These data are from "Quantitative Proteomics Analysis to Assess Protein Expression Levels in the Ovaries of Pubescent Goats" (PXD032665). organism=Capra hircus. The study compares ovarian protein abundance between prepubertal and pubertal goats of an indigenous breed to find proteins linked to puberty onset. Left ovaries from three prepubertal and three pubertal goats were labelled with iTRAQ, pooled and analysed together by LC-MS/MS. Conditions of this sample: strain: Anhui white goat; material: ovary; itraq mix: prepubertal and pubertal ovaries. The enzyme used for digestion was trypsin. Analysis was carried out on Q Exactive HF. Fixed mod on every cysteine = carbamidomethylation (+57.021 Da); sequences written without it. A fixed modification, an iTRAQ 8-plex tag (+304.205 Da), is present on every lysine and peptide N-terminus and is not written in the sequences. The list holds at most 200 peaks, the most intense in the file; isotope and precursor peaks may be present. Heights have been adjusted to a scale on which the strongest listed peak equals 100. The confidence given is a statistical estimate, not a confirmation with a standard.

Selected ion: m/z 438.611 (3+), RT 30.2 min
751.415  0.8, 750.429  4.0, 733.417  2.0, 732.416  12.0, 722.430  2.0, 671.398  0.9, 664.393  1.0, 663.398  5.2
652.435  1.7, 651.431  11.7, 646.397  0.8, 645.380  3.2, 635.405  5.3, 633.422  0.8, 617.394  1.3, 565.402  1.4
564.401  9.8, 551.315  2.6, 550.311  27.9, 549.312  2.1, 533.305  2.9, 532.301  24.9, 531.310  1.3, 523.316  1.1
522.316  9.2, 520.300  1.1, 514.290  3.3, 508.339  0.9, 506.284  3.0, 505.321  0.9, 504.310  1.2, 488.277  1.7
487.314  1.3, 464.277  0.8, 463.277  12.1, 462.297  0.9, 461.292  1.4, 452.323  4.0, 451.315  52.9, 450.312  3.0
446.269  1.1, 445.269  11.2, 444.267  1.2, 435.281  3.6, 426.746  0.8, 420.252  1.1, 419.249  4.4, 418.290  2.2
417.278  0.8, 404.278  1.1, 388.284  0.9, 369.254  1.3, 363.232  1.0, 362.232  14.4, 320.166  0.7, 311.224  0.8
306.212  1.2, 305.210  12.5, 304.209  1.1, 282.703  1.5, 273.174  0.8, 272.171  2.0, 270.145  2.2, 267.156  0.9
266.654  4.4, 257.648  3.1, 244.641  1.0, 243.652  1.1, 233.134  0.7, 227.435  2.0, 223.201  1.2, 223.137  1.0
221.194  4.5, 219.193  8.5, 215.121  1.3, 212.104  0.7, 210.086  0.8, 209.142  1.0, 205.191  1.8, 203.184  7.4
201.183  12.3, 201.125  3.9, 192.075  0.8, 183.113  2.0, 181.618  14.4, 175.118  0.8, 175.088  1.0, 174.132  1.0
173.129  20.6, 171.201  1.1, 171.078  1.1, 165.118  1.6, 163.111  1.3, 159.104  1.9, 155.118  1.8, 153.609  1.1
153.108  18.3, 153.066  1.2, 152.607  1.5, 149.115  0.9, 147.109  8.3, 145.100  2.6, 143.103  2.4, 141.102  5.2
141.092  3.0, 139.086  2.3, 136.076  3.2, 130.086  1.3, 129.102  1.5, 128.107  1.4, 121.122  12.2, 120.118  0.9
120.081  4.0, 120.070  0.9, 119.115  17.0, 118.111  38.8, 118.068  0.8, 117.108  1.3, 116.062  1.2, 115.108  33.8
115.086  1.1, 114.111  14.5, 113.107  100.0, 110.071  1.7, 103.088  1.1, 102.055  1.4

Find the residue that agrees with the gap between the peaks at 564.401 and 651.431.
Between the peaks lies a gap of 87.030, matching serine (S), for which the residue mass is 87.032.

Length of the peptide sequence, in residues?
The peptide has 7 residues.

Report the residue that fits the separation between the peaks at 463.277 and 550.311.
With a residue mass of 87.032, serine (S) matches the gap of 87.034.

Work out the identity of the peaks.
y1 at 451.315 | y2 at 564.401 | y2^2 at 282.703 | y3 at 651.431 | b1 at 362.232 | b2 at 463.277 | b3 at 550.311 | b4 at 663.398 | b5 at 750.429 | y3-H2O at 633.422 | b2-H2O at 445.269 | b3-H2O at 532.301 | b4-H2O at 645.380 | b5-H2O at 732.416 | a2 at 435.281 | a3 at 522.316 | a5 at 722.430 | cleaved tag at 305.210 | tag reporter at 113.107 | tag reporter at 114.111 | tag reporter at 115.108 | tag reporter at 117.108 | tag reporter at 118.111 | tag reporter at 119.115 | tag reporter at 120.118 | tag reporter at 121.122 | cleaved tag iso1 at 306.212 | b1 iso1 at 363.232 | b2-H2O iso1 at 446.269 | y1 iso1 at 452.323 | b2 iso1 at 464.277 | a3 iso1 at 523.316 | b3-H2O iso1 at 533.305 | b3 iso1 at 551.315 | y2 iso1 at 565.402 | y3 iso1 at 652.435 | b5-H2O iso1 at 733.417

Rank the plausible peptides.
GTSLSIK
Estimated probability: 0.98

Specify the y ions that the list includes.
y1, y2 and y3.

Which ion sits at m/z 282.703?
At m/z 282.703 the ion is y2^2, which denotes the last 2 residues (IK), charge 2+.

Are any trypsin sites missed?
No site was missed.

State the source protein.
Alpha-2-macroglobulin bait region domain-containing protein (A0A8C2NDC4), residues 401 to 407; the same sequence is also encoded elsewhere (other genes: 2).